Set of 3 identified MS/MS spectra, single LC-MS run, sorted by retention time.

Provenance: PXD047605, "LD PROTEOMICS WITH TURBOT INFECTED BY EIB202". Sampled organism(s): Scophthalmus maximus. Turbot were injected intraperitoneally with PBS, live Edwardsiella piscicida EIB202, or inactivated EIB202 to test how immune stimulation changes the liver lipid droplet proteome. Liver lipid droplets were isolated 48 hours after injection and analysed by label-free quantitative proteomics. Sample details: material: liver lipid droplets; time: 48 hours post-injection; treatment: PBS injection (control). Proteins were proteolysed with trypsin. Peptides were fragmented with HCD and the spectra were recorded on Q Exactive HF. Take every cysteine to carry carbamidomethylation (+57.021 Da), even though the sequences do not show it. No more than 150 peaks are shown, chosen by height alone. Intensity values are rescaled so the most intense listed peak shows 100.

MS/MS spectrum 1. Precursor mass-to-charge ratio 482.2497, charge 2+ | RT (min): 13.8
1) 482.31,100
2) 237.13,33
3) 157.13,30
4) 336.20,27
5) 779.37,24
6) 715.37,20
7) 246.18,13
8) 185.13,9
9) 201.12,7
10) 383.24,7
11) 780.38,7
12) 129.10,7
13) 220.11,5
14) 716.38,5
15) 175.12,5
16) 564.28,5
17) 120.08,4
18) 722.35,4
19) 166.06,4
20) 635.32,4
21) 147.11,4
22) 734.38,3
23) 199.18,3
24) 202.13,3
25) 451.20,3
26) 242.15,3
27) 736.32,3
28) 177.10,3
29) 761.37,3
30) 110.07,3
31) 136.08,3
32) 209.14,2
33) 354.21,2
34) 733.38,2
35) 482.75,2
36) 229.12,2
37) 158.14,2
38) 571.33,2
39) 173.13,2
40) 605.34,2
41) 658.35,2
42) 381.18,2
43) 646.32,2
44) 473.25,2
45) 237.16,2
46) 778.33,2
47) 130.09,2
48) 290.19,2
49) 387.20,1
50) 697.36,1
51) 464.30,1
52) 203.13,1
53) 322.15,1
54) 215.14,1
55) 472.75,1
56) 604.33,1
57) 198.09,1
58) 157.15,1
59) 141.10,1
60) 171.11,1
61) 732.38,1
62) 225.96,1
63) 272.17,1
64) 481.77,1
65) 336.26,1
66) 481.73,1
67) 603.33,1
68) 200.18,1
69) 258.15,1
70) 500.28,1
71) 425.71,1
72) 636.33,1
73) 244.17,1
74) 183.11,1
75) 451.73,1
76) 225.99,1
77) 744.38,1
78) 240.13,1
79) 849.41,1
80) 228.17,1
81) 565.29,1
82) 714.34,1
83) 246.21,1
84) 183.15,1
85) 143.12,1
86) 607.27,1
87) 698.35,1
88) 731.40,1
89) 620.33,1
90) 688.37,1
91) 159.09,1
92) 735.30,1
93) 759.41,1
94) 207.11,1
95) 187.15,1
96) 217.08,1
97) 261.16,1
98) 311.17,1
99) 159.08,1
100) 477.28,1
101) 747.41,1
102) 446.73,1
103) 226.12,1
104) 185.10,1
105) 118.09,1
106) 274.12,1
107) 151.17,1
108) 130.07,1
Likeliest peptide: ALGSALEM(ox)R
Confidence: 99%
Fragment matches: a2 157.13; a2 iso1 158.14; y1 175.12; b2 185.13; b3 242.15; b4-H2O 311.17; y2 322.15; y7-H2O++ 381.18; y3-CH4SO 387.20; y8++ 446.73; y3 451.20; p-H2O++ 473.25; y4-CH4SO 500.28; y4 564.28; y4 iso1 565.29; y5 635.32; y5 iso1 636.33; y6-CH4SO 658.35; y7-CH4SO 715.37; y7-CH4SO iso1 716.38; y6 722.35; y7-H2O 761.37; y7 779.37; y7 iso1 780.38

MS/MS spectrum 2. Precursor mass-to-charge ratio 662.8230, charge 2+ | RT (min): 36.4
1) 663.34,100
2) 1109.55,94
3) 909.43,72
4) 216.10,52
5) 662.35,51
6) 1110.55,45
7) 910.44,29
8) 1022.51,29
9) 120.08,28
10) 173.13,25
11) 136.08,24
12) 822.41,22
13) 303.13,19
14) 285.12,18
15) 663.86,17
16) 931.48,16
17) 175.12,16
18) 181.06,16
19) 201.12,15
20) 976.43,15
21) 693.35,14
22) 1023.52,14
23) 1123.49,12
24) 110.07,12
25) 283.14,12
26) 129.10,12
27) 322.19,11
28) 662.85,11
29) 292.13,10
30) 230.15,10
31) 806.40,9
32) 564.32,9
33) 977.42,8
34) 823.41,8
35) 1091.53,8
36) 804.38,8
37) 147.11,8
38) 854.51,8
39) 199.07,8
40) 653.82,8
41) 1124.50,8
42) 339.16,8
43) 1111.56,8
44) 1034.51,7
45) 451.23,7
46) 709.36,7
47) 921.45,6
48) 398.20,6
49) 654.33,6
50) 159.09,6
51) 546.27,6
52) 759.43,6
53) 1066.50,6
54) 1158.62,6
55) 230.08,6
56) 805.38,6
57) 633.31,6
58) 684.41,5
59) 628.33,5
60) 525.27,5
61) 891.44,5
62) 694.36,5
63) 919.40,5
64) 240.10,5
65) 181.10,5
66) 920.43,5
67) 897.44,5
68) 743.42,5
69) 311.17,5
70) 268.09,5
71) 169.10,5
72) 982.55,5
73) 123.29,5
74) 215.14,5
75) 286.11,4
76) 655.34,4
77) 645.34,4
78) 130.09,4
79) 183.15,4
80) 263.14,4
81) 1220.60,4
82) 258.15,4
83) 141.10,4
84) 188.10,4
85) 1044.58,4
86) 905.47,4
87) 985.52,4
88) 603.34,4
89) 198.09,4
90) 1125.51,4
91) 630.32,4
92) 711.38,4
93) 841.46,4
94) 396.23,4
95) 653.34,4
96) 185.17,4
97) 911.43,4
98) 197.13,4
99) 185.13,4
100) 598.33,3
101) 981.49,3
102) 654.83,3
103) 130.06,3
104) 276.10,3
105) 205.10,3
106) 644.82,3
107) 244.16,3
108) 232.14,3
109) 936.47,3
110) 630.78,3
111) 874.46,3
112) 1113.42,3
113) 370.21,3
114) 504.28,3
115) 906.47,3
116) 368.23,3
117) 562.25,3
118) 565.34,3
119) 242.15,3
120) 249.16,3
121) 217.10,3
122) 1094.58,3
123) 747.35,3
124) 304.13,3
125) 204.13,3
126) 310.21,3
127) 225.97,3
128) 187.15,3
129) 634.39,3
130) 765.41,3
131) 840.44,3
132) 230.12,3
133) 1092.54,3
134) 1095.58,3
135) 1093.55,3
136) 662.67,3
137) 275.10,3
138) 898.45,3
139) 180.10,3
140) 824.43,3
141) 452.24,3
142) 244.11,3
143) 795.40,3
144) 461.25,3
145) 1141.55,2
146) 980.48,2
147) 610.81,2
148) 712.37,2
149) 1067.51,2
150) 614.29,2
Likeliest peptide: SQSLSEELEFR
Confidence: 99%
Fragment matches: Imm-F 120.08; internal SL-CO 173.13; y1 175.12; a2 188.10; b2-H2O 198.09; b2-NH3 199.07; internal SL 201.12; b2 216.10; b2 iso1 217.10; b3-H2O 285.12; b3-NH3 286.11; b3 303.13; b3 iso1 304.13; y2 322.19; b4-H2O 398.20; y3 451.23; y9-H2O++ 546.27; y4 564.32; p-H2O++ 653.82; y5 693.35; y5 iso1 694.36; y6-H2O 804.38; y6-H2O iso1 805.38; y6 822.41; y6 iso1 823.41; y7 909.43; y7 iso1 910.44; y7 iso2 911.43; y8 1022.51; y8 iso1 1023.52; y9-H2O 1091.53; y9-H2O iso1 1092.54; y9-H2O iso2 1093.55; y9 1109.55; y9 iso1 1110.55; y9 iso2 1111.56

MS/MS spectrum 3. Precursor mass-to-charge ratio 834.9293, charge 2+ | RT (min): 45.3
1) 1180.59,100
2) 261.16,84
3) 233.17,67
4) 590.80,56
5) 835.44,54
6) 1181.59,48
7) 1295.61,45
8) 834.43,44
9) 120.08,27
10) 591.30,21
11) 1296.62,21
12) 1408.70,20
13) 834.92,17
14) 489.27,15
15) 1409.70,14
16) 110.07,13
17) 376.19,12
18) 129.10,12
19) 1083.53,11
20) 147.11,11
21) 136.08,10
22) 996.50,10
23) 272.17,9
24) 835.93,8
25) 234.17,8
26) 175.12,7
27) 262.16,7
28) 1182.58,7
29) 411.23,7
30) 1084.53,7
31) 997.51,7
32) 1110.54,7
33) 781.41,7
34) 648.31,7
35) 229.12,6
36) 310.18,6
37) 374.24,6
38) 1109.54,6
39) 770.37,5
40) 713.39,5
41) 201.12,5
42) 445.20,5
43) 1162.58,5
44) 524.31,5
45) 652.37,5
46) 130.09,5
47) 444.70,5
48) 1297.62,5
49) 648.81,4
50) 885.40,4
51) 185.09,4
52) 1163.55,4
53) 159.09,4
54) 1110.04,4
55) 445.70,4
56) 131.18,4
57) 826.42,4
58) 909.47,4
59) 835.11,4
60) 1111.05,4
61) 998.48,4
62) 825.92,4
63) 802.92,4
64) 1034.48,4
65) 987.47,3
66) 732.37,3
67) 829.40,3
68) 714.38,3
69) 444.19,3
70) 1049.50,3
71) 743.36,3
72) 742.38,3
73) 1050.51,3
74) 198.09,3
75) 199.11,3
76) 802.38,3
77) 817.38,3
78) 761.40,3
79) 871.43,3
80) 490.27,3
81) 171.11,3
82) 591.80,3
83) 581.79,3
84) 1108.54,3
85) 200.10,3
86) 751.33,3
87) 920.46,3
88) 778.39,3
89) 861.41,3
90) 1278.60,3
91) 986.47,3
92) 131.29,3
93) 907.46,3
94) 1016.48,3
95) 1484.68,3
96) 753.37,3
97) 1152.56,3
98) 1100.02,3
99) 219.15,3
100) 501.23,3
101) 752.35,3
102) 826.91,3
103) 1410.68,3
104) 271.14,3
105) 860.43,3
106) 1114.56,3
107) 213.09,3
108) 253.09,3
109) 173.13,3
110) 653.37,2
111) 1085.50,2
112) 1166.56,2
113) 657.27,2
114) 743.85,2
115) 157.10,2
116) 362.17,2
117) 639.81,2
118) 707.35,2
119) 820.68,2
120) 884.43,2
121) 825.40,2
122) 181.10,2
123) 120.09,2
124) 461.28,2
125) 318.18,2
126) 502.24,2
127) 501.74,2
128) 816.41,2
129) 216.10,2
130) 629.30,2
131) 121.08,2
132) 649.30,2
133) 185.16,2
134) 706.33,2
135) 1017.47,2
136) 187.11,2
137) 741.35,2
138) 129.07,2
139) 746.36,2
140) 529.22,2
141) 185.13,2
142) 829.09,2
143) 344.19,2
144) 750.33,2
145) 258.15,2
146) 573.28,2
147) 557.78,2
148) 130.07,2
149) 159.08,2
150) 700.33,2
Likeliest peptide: LFIDPSSQEQLTYK
Confidence: 99%
Fragment matches: Imm-F 120.08; Imm-F iso1 121.08; y1-H2O 129.10; y1-NH3 130.09; Imm-Y 136.08; y1 147.11; internal PS-CO 157.10; internal PS 185.09; internal SQ-H2O 198.09; internal ID-CO 201.12; internal DP 213.09; internal SQ 216.10; internal ID 229.12; a2 233.17; a2 iso1 234.17; b2 261.16; b2 iso1 262.16; y2 310.18; b3 374.24; internal FID 376.19; y3 411.23; a4 461.28; b4 489.27; y4 524.31; internal PSSQE 529.22; y10-H2O++ 581.79; y10++ 590.80; y10++ iso1 591.30; y10++ iso2 591.80; y11++ 648.31; y11++ iso1 648.81; y11++ iso2 649.30; y5 652.37; y5 iso1 653.37; b7-H2O 742.38; y13++ 778.39; y6 781.41; p-H2O++ 825.92; p-H2O++ iso1 826.42; p-H2O++ iso2 826.91; b8-NH3 871.43; y7 909.47; y8 996.50; y8 iso1 997.51; y9 1083.53; y9 iso1 1084.53; y10-H2O 1162.58; y10-NH3 1163.55; y10 1180.59; y10 iso1 1181.59; y10 iso2 1182.58; y11 1295.61; y11 iso1 1296.62; y11 iso2 1297.62; y12 1408.70; y12 iso1 1409.70